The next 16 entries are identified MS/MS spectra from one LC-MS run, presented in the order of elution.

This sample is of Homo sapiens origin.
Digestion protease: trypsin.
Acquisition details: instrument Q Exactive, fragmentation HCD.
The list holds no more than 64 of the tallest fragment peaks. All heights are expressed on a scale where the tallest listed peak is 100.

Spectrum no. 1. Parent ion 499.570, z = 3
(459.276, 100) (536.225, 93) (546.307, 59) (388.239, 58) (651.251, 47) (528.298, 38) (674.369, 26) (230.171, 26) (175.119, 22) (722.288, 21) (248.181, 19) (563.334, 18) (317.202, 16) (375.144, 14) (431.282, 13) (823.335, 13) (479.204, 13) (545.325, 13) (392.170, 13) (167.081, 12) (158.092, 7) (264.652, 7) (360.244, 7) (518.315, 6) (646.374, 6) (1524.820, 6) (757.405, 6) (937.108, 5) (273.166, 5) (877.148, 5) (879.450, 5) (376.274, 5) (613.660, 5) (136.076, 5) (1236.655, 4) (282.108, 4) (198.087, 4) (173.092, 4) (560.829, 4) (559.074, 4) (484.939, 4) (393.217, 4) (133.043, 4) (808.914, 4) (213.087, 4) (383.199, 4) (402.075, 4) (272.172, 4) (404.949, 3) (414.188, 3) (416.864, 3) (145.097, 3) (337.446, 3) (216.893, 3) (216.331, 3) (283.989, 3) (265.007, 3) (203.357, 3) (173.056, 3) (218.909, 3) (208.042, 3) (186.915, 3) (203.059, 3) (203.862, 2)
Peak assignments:
175.119 y1+
392.170 y3+
479.204 y4+
536.225 y5+
651.251 y6+
722.288 y7+
823.335 y8+
317.202 b1+
388.239 b2+
459.276 b3+
546.307 b4+
674.369 b5+
158.092 y1-NH3+
375.144 y3-NH3+
528.298 b4-H2O+
757.405 b6-H2O+
360.244 a2+
431.282 a3+
518.315 a4+
646.374 a5+
145.097 internal TA-CO
173.056 internal DG
173.092 internal TA
133.043 imm(C(cam))
230.171 cleaved tag
Proposed peptide: [TMT6plex]-SAASQTADGSGC[Carbamidomethyl]R - confident
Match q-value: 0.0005; Source protein: Rap guanine nucleotide exchange factor 1 (RAPGEF1, Q13905)

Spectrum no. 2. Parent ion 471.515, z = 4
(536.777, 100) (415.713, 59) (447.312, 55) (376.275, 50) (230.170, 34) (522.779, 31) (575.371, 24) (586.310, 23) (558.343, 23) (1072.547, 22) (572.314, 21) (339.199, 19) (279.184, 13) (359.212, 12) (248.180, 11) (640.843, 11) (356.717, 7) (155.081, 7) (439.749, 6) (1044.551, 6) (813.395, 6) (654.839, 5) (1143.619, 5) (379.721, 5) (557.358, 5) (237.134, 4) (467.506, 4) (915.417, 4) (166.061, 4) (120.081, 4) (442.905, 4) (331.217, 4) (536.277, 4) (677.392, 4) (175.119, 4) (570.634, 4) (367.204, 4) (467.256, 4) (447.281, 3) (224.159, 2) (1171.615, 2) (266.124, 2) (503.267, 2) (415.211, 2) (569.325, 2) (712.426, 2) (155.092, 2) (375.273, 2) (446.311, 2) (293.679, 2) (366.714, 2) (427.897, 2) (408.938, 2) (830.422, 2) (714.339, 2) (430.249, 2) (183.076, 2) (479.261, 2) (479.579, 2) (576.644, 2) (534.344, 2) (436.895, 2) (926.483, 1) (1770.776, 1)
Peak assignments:
376.275 y1+
447.312 y2+
224.159 y2++
575.371 y3+
712.426 y4+
356.717 y4++
359.212 b1+
430.249 b2+
293.679 b3++
830.422 b5+
415.713 b5++
1072.547 b7+
536.777 b7++
1171.615 b8+
586.310 b8++
654.839 b9++
436.895 b9+++
479.579 b10+++
557.358 y3-H2O+
558.343 y3-NH3+
640.843 y9-NH3++
569.325 b3-NH3+
813.395 b5-NH3+
926.483 b6-NH3+
331.217 a1+
1044.551 a7+
1143.619 a8+
467.256 precursor-NH3++++
237.134 internal VH
266.124 internal HQ
479.261 internal LEVH
230.170 cleaved tag
467.506 precursor-NH3++++ M+1
Proposed peptide: [TMT6plex]-EAREDLEVHQAK[TMT6plex] - confident
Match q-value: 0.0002; Source protein: Mitochondrial potassium channel (CCDC51, Q96ER9)

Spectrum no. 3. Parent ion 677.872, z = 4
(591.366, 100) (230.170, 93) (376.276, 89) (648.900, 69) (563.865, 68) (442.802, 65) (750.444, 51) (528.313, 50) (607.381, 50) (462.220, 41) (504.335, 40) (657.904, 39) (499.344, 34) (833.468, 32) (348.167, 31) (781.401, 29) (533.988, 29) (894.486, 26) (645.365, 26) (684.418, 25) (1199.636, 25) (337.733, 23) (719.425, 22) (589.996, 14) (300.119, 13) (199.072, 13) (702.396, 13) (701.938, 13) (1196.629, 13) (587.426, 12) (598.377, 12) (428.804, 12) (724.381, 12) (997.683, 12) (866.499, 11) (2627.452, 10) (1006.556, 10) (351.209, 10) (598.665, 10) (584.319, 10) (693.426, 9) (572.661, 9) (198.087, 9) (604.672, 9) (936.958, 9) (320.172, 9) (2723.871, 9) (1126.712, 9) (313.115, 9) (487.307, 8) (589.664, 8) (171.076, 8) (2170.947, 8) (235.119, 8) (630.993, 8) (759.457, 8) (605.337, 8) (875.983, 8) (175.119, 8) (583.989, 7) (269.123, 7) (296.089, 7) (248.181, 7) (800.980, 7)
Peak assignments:
376.276 y1+
504.335 y2+
591.366 y3+
719.425 y4+
833.468 y5+
587.426 b1+
337.733 b2++
442.802 b4++
997.683 b5+
499.344 b5++
563.865 b6++
607.381 b7++
657.904 b8++
693.426 b9++
750.444 b10++
487.307 y2-NH3+
702.396 y4-NH3+
351.209 y4-H2O++
598.377 b7-H2O++
648.900 b8-H2O++
684.418 b9-H2O++
230.170 cleaved tag
Proposed peptide: [TMT6plex]-K[TMT6plex]SPLIESTANM[Oxidation]DNNQSQK[TMT6plex] - fairly confident
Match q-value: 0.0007; Source protein: Protein phosphatase 1 regulatory subunit 12A (PPP1R12A, O14974)

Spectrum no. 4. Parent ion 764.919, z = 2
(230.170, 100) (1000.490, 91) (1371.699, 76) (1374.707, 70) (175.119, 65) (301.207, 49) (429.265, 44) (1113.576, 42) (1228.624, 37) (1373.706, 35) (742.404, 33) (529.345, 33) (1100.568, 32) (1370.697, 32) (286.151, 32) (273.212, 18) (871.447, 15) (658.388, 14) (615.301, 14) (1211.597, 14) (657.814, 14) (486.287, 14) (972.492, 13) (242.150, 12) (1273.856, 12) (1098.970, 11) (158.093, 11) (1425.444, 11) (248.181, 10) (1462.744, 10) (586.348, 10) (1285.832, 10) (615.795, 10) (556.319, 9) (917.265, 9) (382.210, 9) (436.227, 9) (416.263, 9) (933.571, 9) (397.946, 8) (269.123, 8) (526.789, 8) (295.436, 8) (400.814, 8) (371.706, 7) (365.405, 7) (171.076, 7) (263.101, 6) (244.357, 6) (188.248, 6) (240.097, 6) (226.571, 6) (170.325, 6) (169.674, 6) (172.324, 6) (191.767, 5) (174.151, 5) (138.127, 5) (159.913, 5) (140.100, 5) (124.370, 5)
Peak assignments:
175.119 y1+
416.263 y3+
529.345 y4+
658.388 y5+
1100.568 y9+
1228.624 y10+
301.207 b1+
429.265 b2+
486.287 b3+
742.404 b5+
871.447 b6+
1000.490 b7+
1113.576 b8+
158.093 y1-NH3+
286.151 y2-NH3+
1211.597 y10-NH3+
273.212 a1+
972.492 a7+
242.150 internal LQ
230.170 cleaved tag
Proposed peptide: [TMT6plex]-AQGQQEELLQR - confident
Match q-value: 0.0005; Source protein: Serine/threonine-protein kinase MRCK gamma (CDC42BPG, Q6DT37)

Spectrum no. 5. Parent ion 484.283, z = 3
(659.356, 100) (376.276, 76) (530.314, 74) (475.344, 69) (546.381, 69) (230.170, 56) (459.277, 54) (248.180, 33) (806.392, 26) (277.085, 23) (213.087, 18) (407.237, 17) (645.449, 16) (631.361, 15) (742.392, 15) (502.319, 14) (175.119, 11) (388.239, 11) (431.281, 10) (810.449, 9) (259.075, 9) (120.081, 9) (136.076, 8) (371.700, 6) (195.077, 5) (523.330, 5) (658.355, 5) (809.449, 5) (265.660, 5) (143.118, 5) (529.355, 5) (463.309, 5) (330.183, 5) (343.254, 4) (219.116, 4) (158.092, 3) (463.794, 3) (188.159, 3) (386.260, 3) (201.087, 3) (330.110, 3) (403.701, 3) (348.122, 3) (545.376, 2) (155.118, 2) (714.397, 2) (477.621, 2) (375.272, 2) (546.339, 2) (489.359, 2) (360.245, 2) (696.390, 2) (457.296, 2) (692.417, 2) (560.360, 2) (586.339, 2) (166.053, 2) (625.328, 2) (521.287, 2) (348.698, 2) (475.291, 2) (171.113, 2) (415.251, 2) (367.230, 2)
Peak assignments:
376.276 y1+
475.344 y2+
546.381 y3+
645.449 y4+
388.239 b2+
459.277 b3+
530.314 b4+
659.356 b5+
806.392 b6+
529.355 y3-NH3+
742.392 b6-CH4SO+
360.245 a2+
431.281 a3+
502.319 a4+
631.361 a5+
143.118 internal VA-CO
171.113 internal VA
201.087 internal AE
259.075 internal EM[Oxidation]-H2O
277.085 internal EM[Oxidation]
330.110 internal AEM[Oxidation]-H2O
348.122 internal AEM[Oxidation]
230.170 cleaved tag
Proposed peptide: [TMT6plex]-GTAAEM[Oxidation]VAVK[TMT6plex] - confident
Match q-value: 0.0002; Source protein: Sec1 family domain-containing protein 1 (SCFD1, Q8WVM8)

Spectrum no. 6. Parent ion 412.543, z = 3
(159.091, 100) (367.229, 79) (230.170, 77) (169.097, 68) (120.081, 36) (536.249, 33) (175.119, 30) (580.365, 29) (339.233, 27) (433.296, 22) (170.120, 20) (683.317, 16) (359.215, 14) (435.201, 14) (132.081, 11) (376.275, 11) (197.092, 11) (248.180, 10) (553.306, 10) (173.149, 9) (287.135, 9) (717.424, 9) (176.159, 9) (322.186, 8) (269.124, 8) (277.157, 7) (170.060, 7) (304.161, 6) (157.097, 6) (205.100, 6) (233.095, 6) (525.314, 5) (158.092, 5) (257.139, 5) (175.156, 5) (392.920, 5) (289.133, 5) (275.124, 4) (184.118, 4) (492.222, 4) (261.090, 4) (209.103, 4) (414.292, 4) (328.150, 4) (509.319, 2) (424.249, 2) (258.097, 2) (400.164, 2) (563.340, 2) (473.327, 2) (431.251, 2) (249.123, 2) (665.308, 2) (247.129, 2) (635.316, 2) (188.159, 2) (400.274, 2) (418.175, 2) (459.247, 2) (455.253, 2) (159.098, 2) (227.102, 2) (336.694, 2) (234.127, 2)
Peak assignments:
175.119 y1+
304.161 y2+
435.201 y3+
536.249 y4+
683.317 y5+
367.229 b1+
184.118 b1++
553.306 b2+
277.157 b2++
158.092 y1-NH3+
287.135 y2-NH3+
418.175 y3-NH3+
665.308 y5-H2O+
339.233 a1+
525.314 a2+
205.100 internal TM-CO
233.095 internal TM
249.123 internal FT
261.090 internal ME
120.081 imm(F)
159.091 imm(W)
230.170 cleaved tag
Proposed peptide: [TMT6plex]-HWFTMER - confident
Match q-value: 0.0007; Source protein: V-type proton ATPase subunit S1 (ATP6AP1, Q15904)

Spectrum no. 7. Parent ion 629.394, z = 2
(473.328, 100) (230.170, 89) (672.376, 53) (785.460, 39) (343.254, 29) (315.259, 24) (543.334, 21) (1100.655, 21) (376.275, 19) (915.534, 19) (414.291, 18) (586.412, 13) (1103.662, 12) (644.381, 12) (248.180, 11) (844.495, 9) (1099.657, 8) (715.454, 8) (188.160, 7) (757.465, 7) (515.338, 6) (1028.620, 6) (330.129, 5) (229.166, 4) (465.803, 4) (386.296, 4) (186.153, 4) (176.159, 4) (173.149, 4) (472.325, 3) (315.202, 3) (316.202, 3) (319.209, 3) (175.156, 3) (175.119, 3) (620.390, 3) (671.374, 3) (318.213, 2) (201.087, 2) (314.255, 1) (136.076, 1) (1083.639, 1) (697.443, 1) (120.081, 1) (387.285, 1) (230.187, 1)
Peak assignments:
376.275 y1+
473.328 y2+
586.412 y3+
715.454 y4+
844.495 y5+
915.534 y6+
343.254 b1+
414.291 b2+
543.334 b3+
672.376 b4+
785.460 b5+
697.443 y4-H2O+
315.259 a1+
386.296 a2+
515.338 a3+
644.381 a4+
757.465 a5+
620.390 precursor-H2O++
201.087 internal AE
330.129 internal AEE
230.170 cleaved tag
Proposed peptide: [TMT6plex]-IAEELPK[TMT6plex] - confident
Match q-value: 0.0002; Source protein: Exosome complex component 10 (EXOSC10, Q01780)

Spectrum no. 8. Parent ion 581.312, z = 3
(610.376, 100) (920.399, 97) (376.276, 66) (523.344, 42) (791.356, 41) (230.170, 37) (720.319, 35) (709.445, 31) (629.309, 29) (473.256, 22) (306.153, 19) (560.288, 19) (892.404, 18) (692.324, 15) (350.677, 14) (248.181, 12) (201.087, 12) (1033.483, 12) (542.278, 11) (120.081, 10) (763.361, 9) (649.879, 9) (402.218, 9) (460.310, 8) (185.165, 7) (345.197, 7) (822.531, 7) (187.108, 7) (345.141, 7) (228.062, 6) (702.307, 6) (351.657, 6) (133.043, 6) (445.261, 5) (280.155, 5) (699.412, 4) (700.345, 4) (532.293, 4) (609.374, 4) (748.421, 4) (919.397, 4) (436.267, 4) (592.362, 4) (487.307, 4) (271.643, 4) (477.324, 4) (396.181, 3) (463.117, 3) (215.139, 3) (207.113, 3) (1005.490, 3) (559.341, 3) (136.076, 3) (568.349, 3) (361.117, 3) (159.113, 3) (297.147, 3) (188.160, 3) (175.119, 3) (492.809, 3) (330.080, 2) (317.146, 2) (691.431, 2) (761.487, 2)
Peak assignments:
376.276 y1+
523.344 y2+
610.376 y3+
709.445 y4+
822.531 y5+
345.197 b1+
402.218 b2+
473.256 b3+
560.288 b4+
720.319 b5+
791.356 b6+
920.399 b7+
1033.483 b8+
592.362 y3-H2O+
691.431 y4-H2O+
542.278 b4-H2O+
702.307 b5-H2O+
445.261 a3+
532.293 a4+
692.324 a5+
763.361 a6+
892.404 a7+
1005.490 a8+
159.113 internal VS-CO
187.108 internal VS
201.087 internal AE
361.117 internal C[Carbamidomethyl]AE
120.081 imm(F)
133.043 imm(C(cam))
230.170 cleaved tag
Proposed peptide: [TMT6plex]-DGASC[Carbamidomethyl]AELVSFK[TMT6plex] - confident
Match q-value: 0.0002; Source protein: PCI domain-containing protein 2 (PCID2, Q5JVF3)

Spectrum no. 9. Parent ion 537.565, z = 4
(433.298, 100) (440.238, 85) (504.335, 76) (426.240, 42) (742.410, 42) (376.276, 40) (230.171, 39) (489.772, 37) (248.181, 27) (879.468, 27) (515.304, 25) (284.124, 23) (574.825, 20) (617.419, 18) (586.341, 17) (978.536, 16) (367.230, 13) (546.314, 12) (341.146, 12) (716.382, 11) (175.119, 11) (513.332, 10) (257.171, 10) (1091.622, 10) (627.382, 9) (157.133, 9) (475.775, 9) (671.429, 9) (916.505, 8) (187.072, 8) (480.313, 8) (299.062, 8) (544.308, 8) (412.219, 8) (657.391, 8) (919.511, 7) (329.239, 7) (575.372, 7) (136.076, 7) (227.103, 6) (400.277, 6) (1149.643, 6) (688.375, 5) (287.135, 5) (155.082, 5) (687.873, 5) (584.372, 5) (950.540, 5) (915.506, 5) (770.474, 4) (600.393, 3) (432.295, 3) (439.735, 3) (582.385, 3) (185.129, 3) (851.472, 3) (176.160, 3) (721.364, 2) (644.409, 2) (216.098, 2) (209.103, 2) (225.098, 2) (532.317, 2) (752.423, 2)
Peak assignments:
376.276 y1+
433.298 y2+
504.335 y3+
617.419 y4+
367.230 b1+
480.313 b2+
627.382 b3+
742.410 b4+
879.468 b5+
440.238 b5++
978.536 b6+
489.772 b6++
1091.622 b7+
546.314 b7++
574.825 b8++
687.873 b10++
716.382 b11++
600.393 y4-NH3+
752.423 y13-NH3++
851.472 a5+
950.540 a6+
155.082 internal GP
157.133 internal LA-CO
185.129 internal LA
187.072 internal EG
227.103 internal PE
284.124 internal GPE
341.146 internal GPEG
230.171 cleaved tag
688.375 b10++ M+1
Proposed peptide: [TMT6plex]-HIFDHVIGPEGVLAGK[TMT6plex] - confident
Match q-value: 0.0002; Source protein: ATP-binding cassette sub-family C member 3 (ABCC3, O15438)

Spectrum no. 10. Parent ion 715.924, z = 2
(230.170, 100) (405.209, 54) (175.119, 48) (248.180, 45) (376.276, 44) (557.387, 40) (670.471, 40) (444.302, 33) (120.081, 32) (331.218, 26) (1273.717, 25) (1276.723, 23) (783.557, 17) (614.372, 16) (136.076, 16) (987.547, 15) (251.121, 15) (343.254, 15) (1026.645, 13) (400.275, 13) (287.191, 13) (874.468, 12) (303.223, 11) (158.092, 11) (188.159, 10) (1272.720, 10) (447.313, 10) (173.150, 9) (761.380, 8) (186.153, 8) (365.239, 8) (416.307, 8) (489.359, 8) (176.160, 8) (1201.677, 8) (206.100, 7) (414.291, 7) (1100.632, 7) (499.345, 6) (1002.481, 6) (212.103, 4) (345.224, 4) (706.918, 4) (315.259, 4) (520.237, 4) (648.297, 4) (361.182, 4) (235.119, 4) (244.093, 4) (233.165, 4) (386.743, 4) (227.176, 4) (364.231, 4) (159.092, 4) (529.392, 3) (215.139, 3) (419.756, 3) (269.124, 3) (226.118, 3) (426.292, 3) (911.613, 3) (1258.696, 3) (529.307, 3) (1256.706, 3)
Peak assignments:
175.119 y1+
405.209 y3+
520.237 y4+
648.297 y5+
761.380 y6+
874.468 y7+
987.547 y8+
1100.632 y9+
331.218 b1+
444.302 b2+
557.387 b3+
670.471 b4+
783.557 b5+
911.613 b6+
1026.645 b7+
158.092 y1-NH3+
426.292 b2-H2O+
303.223 a1+
416.307 a2+
529.392 a3+
706.918 precursor-H2O++
227.176 internal LL
244.093 internal QD
230.170 cleaved tag
Proposed peptide: [TMT6plex]-TLLLLQDTER - confident
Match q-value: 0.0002; Source protein: Glutamate-rich protein 1 (ERICH1, Q86X53)

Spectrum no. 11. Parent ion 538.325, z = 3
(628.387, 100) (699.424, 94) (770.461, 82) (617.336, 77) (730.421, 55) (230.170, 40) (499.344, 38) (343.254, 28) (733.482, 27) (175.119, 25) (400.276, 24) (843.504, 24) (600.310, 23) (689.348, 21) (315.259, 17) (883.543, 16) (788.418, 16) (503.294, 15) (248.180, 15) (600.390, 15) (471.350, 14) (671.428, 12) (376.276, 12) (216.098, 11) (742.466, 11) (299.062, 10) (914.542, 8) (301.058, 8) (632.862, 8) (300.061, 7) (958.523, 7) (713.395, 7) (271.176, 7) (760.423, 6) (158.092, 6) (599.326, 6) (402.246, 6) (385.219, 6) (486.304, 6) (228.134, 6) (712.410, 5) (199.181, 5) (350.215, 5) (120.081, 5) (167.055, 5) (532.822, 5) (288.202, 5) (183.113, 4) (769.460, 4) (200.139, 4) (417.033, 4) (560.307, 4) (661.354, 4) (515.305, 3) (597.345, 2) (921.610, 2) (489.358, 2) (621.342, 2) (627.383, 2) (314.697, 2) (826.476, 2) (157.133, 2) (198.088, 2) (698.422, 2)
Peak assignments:
175.119 y1+
288.202 y2+
402.246 y3+
503.294 y4+
617.336 y5+
730.421 y6+
843.504 y7+
914.542 y8+
343.254 b1+
400.276 b2+
499.344 b3+
628.387 b4+
699.424 b5+
770.461 b6+
883.543 b7+
158.092 y1-NH3+
271.176 y2-NH3+
385.219 y3-NH3+
599.326 y5-H2O+
600.310 y5-NH3+
712.410 y6-H2O+
713.395 y6-NH3+
826.476 y7-NH3+
315.259 a1+
471.350 a3+
600.390 a4+
671.428 a5+
742.466 a6+
198.088 internal NT-H2O
200.139 internal IN-CO
216.098 internal NT
228.134 internal IN
230.170 cleaved tag
Proposed peptide: [TMT6plex]-LGVEAALINTNLR - confident
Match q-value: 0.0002; Source protein: Long-chain fatty acid transport protein 4 (SLC27A4, Q6P1M0)

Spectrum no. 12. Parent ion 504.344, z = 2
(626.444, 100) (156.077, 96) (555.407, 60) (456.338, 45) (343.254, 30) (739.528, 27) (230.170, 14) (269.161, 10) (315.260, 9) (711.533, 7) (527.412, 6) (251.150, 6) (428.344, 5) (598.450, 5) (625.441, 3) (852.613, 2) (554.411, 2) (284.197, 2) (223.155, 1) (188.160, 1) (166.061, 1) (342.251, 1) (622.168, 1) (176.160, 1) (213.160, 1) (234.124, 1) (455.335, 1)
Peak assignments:
156.077 y1+
269.161 y2+
343.254 b1+
456.338 b2+
555.407 b3+
626.444 b4+
739.528 b5+
852.613 b6+
251.150 y2-H2O+
315.260 a1+
428.344 a2+
527.412 a3+
598.450 a4+
711.533 a5+
213.160 internal LV
284.197 internal LVA
230.170 cleaved tag
Proposed peptide: [TMT6plex]-LLVALLH - confident
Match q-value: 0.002; Source protein: Annexin A13 (ANXA13, P27216)

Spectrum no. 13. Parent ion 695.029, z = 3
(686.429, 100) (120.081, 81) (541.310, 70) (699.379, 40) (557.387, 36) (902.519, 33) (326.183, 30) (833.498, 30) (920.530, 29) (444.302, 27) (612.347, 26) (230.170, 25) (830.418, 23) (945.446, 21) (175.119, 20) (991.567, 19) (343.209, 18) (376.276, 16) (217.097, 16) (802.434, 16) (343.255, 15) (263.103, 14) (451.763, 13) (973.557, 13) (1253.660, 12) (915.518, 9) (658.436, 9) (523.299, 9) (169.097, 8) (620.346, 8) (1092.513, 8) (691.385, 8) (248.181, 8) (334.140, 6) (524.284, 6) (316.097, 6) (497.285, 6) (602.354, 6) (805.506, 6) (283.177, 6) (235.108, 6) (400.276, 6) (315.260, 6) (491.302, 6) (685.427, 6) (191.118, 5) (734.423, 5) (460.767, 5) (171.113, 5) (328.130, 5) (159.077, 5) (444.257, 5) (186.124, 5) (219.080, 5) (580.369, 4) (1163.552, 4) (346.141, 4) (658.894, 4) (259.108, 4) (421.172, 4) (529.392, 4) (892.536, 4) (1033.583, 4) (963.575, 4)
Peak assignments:
175.119 y1+
343.209 y3+
444.257 y4+
541.310 y5+
612.347 y6+
699.379 y7+
830.418 y8+
945.446 y9+
1092.513 y10+
1163.552 y11+
343.255 b1+
444.302 b2+
557.387 b3+
686.429 b4+
833.498 b5+
920.530 b6+
991.567 b7+
1253.660 b9+
326.183 y3-NH3+
523.299 y5-H2O+
524.284 y5-NH3+
902.519 b6-H2O+
973.557 b7-H2O+
315.260 a1+
529.392 a3+
658.436 a4+
805.506 a5+
892.536 a6+
963.575 a7+
159.077 internal SA
169.097 internal AP
217.097 internal FS-H2O
219.080 internal MS
235.108 internal FS
263.103 internal FD
334.140 internal AFD
421.172 internal SAFD
120.081 imm(F)
230.170 cleaved tag
Proposed peptide: [TMT6plex]-LTLEFSAFDMSAPTPAR - confident
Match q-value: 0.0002; Source protein: Ubiquitin-like modifier-activating enzyme ATG7 (ATG7, O95352)

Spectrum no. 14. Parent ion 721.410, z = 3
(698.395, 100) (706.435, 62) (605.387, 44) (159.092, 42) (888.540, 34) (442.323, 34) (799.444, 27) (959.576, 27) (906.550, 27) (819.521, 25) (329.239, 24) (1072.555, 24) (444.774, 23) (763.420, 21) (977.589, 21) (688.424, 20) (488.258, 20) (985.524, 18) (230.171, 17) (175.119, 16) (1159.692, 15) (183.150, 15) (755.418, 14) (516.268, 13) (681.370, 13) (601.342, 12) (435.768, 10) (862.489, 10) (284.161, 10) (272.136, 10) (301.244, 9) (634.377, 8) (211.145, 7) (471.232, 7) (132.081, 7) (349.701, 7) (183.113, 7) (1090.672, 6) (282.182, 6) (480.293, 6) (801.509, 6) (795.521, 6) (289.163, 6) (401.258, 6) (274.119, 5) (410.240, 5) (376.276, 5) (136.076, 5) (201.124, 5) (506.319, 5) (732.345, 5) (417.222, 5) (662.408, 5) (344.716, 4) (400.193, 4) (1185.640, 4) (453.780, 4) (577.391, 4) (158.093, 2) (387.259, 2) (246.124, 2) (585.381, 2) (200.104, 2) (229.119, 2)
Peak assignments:
175.119 y1+
289.163 y2+
417.222 y3+
488.258 y4+
601.342 y5+
698.395 y6+
349.701 y6++
799.444 y7+
985.524 y8+
1072.555 y9+
1185.640 y10+
329.239 b1+
442.323 b2+
605.387 b3+
706.435 b4+
819.521 b5+
906.550 b6+
977.589 b7+
1090.672 b8+
158.093 y1-NH3+
272.136 y2-NH3+
400.193 y3-NH3+
471.232 y4-NH3+
681.370 y6-NH3+
688.424 b4-H2O+
801.509 b5-H2O+
888.540 b6-H2O+
959.576 b7-H2O+
1159.692 b9-H2O+
301.244 a1+
577.391 a3+
183.113 internal LS-H2O
183.150 internal PI-CO
200.104 internal AQ
201.124 internal LS
211.145 internal PI
246.124 internal SW-CO
274.119 internal SW
282.182 internal PIA
410.240 internal PIAQ
136.076 imm(Y)
159.092 imm(W)
230.171 cleaved tag
Proposed peptide: [TMT6plex]-VIYTLSALSWTPIAQNR - confident
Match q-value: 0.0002; Source protein: Proto-oncogene vav (VAV1, P15498)

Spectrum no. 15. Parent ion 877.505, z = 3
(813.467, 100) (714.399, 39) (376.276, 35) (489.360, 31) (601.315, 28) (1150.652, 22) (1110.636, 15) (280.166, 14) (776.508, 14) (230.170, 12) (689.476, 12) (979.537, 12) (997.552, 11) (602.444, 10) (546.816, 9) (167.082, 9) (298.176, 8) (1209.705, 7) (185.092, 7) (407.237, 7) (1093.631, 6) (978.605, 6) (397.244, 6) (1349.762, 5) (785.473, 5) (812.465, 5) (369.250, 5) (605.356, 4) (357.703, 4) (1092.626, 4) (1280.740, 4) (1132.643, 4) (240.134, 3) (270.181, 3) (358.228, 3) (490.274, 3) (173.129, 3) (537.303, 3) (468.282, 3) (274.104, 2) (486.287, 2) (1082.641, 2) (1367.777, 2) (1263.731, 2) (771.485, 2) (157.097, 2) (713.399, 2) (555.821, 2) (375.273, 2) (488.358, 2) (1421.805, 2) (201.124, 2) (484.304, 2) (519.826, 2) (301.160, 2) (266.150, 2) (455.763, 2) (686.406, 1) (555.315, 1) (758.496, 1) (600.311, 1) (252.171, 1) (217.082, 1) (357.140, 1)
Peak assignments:
376.276 y1+
489.360 y2+
602.444 y3+
689.476 y4+
776.508 y5+
978.605 y7+
1093.631 y8+
1150.652 y9+
1263.731 y10+
1421.805 y12+
358.228 b1+
486.287 b2+
601.315 b3+
714.399 b4+
813.467 b5+
997.552 b7+
1110.636 b8+
1209.705 b9+
1280.740 b10+
1367.777 b11+
758.496 y5-H2O+
1132.643 y9-H2O+
468.282 b2-H2O+
979.537 b7-H2O+
1092.626 b8-H2O+
1349.762 b11-H2O+
686.406 a4+
785.473 a5+
1082.641 a8+
157.097 internal PS-CO
167.082 internal PS-H2O
173.129 internal SL-CO
185.092 internal PS
201.124 internal SL
217.082 internal DT
274.104 internal GDT
280.166 internal PSL-H2O
298.176 internal PSL
397.244 internal IVPS
555.315 internal PSLVAS
230.170 cleaved tag
Proposed peptide: [TMT6plex]-QQDIVPSLVASIGDTTSSLLK[TMT6plex] - confident
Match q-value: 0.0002; Source protein: Intermembrane lipid transfer protein VPS13C (VPS13C, Q709C8)

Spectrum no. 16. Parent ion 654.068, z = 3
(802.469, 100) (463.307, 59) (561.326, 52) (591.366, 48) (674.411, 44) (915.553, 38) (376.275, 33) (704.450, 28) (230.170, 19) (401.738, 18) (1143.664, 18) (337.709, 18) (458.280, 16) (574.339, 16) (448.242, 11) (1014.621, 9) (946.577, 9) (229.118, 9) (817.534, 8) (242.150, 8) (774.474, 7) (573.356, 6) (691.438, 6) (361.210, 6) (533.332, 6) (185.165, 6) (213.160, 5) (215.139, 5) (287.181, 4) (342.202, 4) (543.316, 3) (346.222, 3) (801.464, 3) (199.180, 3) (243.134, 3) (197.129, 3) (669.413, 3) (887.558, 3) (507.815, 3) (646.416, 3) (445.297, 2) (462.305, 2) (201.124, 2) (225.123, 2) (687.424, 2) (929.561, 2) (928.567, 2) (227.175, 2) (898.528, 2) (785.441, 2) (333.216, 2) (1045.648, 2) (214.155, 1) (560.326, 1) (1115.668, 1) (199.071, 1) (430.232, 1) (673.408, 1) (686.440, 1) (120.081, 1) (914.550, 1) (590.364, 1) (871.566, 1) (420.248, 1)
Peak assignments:
376.275 y1+
463.307 y2+
591.366 y3+
704.450 y4+
817.534 y5+
946.577 y6+
1045.648 y7+
361.210 b1+
448.242 b2+
561.326 b3+
674.411 b4+
802.469 b5+
915.553 b6+
1014.621 b7+
1143.664 b8+
445.297 y2-H2O+
573.356 y3-H2O+
574.339 y3-NH3+
287.181 y3-H2O++
686.440 y4-H2O+
687.424 y4-NH3+
928.567 y6-H2O+
691.438 y10-H2O++
430.232 b2-H2O+
543.316 b3-H2O+
785.441 b5-NH3+
898.528 b6-NH3+
333.216 a1+
420.248 a2+
533.332 a3+
646.416 a4+
774.474 a5+
887.558 a6+
1115.668 a8+
185.165 internal LV-CO
199.180 internal LL-CO
201.124 internal SL
213.160 internal LV
214.155 internal LQ-CO
215.139 internal EI-CO
225.123 internal EI-H2O
227.175 internal LL
229.118 internal VE
242.150 internal LQ
243.134 internal EI
342.202 internal LVE
230.170 cleaved tag
Proposed peptide: [TMT6plex]-MSLLQLVEILQSK[TMT6plex] - confident
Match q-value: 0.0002; Source protein: Unconventional myosin-Ic (MYO1C, O00159)